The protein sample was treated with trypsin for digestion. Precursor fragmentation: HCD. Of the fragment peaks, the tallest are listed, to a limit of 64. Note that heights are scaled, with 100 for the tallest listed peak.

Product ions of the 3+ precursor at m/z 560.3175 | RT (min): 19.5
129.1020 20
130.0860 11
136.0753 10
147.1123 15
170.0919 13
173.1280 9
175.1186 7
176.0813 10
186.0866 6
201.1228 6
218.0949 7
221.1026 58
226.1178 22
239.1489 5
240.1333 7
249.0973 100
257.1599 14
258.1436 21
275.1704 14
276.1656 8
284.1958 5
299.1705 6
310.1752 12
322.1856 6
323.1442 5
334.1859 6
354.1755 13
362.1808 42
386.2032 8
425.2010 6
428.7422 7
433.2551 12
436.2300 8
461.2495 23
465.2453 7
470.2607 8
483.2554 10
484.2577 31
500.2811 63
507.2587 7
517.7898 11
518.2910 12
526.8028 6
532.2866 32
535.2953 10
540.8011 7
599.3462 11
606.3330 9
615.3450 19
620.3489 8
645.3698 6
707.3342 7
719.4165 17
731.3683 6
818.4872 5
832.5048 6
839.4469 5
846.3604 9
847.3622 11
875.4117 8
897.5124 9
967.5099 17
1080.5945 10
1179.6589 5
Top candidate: [-17.0265]-QHLVALHGQIVPQQK
Posterior probability: 0.99
Modifications: cyclisation to pyroglutamate on the N-terminus
Backbone bonds with an ion: 12 of 14
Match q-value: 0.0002
Order not shown by the fragments: Q1-H2, P12-Q13
Fragment annotation:
mz,ion
129.1020,y1-H2O
130.0860,y1-NH3
147.1123,y1
186.0866,internal GQ
221.1026,a2
226.1178,internal PQ
249.0973,b2
257.1599,y2-H2O
258.1436,y2-NH3
275.1704,y2
284.1958,internal LVA
299.1705,internal GQI
322.1856,internal ALH
323.1442,internal HGQ
334.1859,a3
354.1755,internal PQQ
362.1808,b3
386.2032,y3-NH3
433.2551,a4
436.2300,internal LHGQ
461.2495,b4
483.2554,y4-NH3
484.2577,b9^2
500.2811,y4
517.7898,y9^2
518.2910,y9^2 M+1
532.2866,b5
540.8011,b10^2
599.3462,y5
645.3698,b6
839.4469,b8
897.5124,y8
967.5099,b9
1080.5945,b10
1179.6589,b11